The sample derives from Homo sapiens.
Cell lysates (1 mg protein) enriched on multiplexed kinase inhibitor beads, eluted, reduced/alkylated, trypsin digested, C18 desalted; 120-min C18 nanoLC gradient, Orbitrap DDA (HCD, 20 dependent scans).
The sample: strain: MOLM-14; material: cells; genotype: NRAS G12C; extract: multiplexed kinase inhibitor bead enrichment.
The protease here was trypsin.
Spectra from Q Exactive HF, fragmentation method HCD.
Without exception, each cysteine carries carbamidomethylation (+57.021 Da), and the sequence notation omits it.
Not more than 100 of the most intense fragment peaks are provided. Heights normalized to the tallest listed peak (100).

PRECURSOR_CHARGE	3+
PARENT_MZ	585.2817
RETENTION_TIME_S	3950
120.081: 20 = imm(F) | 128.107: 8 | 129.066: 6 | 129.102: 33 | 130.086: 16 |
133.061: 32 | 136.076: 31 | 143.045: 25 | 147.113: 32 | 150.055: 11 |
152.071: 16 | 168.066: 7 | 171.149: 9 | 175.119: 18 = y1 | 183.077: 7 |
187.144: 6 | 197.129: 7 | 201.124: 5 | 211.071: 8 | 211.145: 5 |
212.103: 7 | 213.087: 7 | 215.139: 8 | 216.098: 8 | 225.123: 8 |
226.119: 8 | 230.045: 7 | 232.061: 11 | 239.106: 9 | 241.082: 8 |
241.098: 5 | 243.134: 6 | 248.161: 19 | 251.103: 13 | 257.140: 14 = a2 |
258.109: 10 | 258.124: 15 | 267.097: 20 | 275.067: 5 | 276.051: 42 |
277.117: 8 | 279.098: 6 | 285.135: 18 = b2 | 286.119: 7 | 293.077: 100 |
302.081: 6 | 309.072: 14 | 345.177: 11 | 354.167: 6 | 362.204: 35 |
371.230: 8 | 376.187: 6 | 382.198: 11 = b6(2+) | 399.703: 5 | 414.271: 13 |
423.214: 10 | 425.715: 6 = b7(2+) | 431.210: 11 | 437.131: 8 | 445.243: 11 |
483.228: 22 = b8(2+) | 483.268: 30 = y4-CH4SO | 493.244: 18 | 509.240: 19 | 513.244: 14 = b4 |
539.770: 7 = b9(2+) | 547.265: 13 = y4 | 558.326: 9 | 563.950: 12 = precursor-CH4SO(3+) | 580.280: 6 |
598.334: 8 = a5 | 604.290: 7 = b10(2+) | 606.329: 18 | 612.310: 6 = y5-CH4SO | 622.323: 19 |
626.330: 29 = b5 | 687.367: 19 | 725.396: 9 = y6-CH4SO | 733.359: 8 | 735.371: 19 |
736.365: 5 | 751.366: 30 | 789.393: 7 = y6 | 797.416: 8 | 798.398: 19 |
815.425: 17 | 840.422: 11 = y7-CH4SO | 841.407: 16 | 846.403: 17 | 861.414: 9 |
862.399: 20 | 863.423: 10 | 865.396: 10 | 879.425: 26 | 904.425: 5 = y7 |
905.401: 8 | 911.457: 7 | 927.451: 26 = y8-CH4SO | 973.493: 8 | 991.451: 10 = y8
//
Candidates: {"HFEVLHSDLEPQM(ox)R": 0.99}
PTMs: oxidation on M13
Share of listed intensity explained: 22%
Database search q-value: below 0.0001
Protein match: G1/S-specific cyclin-E2 (CCNE2, O96020)
Precursor neutral mass: 1752.823 Da